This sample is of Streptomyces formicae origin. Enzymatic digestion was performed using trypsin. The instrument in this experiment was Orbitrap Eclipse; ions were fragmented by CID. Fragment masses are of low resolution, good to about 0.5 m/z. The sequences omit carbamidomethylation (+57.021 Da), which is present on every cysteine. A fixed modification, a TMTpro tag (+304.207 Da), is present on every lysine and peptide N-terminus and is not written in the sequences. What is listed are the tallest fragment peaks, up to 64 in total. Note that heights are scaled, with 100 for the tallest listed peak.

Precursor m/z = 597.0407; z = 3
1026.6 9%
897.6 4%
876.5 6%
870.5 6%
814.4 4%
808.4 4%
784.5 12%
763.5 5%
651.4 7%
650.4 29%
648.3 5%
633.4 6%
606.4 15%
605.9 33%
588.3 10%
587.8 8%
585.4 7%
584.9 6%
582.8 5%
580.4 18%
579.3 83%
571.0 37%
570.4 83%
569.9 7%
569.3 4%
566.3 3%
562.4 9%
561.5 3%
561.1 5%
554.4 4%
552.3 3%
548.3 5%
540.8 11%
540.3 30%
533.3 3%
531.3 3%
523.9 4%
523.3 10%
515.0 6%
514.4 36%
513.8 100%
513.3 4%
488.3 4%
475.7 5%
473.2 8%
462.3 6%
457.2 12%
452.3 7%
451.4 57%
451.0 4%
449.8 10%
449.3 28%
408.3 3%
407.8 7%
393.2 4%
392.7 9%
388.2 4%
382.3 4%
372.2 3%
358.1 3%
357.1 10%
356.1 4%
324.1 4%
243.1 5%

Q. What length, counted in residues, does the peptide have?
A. The peptide has 11 residues.

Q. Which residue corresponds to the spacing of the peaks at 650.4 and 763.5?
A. The interval measures 113.1 and matches leucine or isoleucine (L/I), residue mass 113.1.

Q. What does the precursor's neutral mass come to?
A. It comes to 1788.100 Da, via (m/z − 1.00728) × 3.

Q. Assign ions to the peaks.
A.
451.4 y1 +K
579.3 y2 +Q
650.4 y3 +A
763.5 y4 +L
876.5 y5 +L
523.3 y7++ +PA
457.2 b6++
1026.6 b7 +L
513.8 b7++
570.4 b8++ +L
605.9 b9++ +A
562.4 y2-NH3
633.4 y3-NH3
452.3 y1 13C
580.4 y2 13C
651.4 y3 13C

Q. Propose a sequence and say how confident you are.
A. TPEIPALLAQK (prob. 0.99)

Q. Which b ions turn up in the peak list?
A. b6, b7, b8 and b9.

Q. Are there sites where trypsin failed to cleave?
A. There are none.

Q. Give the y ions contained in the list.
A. y1, y2, y3, y4, y5 and y7.